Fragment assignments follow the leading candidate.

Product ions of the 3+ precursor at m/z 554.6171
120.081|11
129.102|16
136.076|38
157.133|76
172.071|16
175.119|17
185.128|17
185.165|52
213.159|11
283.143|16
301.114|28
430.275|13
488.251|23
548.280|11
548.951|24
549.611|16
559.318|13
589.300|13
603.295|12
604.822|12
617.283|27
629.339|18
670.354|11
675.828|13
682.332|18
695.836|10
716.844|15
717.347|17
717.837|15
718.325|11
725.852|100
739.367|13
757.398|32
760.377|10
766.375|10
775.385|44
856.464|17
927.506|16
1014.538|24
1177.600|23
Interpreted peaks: 629.339 y4, 757.398 y5 +Q, 856.464 y6 +V, 927.506 y7 +A, 1014.538 y8 +S, 1177.600 y9 +Y, 589.300 y9 2+, 682.332 y11 2+ +GE, 739.367 y12 2+ +N, 185.128 b2 +AI, 129.102 y1-H2O, 157.133 a2, 301.114 internal NGE, 136.076 imm Y
Ranked matches:
1. AINGEYSAVQYYRK (99%)
Calculated mass: 1660.8209 Da
Explained intensity: 40%
Backbone bonds with an ion: 8 of 13
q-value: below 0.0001
Measured neutral mass: 1660.829 Da

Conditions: The specimen is from Bacillus atrophaeus ATCC 9372. Recorded for this sample: strain: ATCC 9372; material: spores; extract: SDS-PAGE single band, trypsin digest. The protease here was trypsin. The peptides were measured on Q Exactive HF.